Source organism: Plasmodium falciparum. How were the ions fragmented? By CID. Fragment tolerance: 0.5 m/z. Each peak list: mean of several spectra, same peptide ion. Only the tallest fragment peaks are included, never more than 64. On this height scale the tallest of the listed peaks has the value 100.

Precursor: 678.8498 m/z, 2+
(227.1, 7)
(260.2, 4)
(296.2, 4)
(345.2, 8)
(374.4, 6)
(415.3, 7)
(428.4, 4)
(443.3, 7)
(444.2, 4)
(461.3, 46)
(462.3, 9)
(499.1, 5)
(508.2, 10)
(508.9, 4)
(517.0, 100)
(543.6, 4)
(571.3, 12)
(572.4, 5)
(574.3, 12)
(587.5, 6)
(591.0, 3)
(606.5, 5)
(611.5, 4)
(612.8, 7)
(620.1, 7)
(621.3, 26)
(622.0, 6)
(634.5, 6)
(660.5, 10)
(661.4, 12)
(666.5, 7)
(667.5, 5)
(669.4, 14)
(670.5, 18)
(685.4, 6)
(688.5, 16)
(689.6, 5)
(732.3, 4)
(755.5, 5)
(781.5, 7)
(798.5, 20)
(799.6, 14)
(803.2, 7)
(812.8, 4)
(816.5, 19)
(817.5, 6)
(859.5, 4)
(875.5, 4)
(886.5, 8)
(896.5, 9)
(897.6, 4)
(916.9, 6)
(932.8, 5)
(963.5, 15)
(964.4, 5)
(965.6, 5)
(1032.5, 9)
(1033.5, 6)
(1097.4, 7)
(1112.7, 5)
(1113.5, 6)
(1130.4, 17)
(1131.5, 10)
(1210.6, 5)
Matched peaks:
y2 +IK	260.2
y3 +N	374.4
y4 +S	461.3
y5 +I	574.3
y6 +N	688.5
y7 +Q	816.5
y8 +F	963.5
y9 +S[+79.9663]	1130.4
b2 +LL	227.1
b5 +S[+79.9663]FQ	669.4
b7 +NI	896.5
b9 +SN	1097.4
b10 +I	1210.6
y9-H3PO4	1032.5
y9-NH3	1113.5
y9-H3PO4^2+	517.0
b3-H3PO4	296.2
b5-H3PO4	571.3
b6-H3PO4	685.4
b10-H3PO4	1112.7
b7-H3PO4 or y7-H2O	798.5
y4 iso1	462.3
b5-H3PO4 iso1	572.4
y6 iso1	689.6
y7 iso1	817.5
b7 iso1	897.6
y8 iso1	964.4
y9-H3PO4 iso1	1033.5
y9 iso1	1131.5
Likeliest peptide: LLS[+79.9663]FQNISNIK, very strong
Modified residues: phosphorylation on S3
Elemental formula: C58H98N15O20P
Share of listed intensity explained: 61%